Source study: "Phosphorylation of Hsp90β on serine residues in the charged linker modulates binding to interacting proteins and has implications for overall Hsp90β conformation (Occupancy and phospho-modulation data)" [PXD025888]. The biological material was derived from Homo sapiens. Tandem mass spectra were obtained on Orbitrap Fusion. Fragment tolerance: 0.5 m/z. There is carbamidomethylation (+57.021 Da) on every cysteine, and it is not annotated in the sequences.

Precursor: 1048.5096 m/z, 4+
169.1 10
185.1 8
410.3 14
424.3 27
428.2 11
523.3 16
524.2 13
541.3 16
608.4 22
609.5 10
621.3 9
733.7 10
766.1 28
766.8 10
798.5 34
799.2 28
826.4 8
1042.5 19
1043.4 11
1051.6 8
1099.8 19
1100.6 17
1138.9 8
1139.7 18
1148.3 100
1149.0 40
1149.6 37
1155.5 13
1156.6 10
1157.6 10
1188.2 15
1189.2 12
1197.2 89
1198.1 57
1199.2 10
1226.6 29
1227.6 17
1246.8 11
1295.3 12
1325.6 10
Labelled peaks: no assignments
Best candidate: none found